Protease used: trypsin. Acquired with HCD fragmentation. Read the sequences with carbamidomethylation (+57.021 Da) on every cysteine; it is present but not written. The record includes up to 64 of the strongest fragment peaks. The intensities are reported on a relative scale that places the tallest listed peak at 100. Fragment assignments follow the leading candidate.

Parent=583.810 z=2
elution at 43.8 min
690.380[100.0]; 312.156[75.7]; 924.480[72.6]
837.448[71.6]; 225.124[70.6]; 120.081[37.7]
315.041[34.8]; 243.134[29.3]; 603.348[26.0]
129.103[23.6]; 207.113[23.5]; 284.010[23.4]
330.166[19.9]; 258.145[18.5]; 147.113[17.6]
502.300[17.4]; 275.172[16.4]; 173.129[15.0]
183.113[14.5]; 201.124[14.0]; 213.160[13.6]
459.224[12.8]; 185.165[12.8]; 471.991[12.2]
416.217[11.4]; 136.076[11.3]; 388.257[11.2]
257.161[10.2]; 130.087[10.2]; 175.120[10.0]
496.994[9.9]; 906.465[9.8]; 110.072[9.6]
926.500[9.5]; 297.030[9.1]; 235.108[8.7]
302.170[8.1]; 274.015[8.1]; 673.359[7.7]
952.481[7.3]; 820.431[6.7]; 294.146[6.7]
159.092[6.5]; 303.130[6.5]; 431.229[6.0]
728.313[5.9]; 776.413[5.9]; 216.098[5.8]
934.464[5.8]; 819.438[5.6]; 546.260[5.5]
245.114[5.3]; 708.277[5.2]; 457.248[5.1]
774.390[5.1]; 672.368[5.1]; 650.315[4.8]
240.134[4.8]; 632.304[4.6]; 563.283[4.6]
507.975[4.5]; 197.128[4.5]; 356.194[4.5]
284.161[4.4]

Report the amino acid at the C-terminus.
Lysine [K].

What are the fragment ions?
147.113 -> y(1) +K; 275.172 -> y(2) +Q; 388.257 -> y(3) +L; 502.300 -> y(4) +N; 603.348 -> y(5) +T; 690.380 -> y(6) +S; 837.448 -> y(7) +F; 924.480 -> y(8) +S; 243.134 -> b(2) +(ac)-SL; 330.166 -> b(3) +S; 129.103 -> y(1)-H2O; 130.087 -> y(1)-NH3; 257.161 -> y(2)-H2O; 258.145 -> y(2)-NH3; 672.368 -> y(6)-H2O; 673.359 -> y(6)-NH3; 819.438 -> y(7)-H2O; 906.465 -> y(8)-H2O; 225.124 -> b(2)-H2O; 312.156 -> b(3)-H2O; 459.224 -> b(4)-H2O; 546.260 -> b(5)-H2O; 302.170 -> a(3); 173.129 -> internal-LS-CO; 183.113 -> internal-LS-H2O; 201.124 -> internal-LS; 207.113 -> internal-SF-CO; 216.098 -> internal-TN; 235.108 -> internal-SF; 303.130 -> internal-STN; 356.194 -> internal-NLQ; 416.217 -> internal-STNL; 120.081 -> Imm-F

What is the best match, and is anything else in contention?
{"(ac)-SLSFSTNLQK": "very high, 99%"}

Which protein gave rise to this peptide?
Interferon alpha-10 (IFNA10, P01566), residues 174 to 183; number of other genes with the same peptide: 3.

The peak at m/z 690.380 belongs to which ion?
m/z 690.380 is identified as y(6), representing the last 6 residues (STNLQK), charge 1+.

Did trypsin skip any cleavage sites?
No.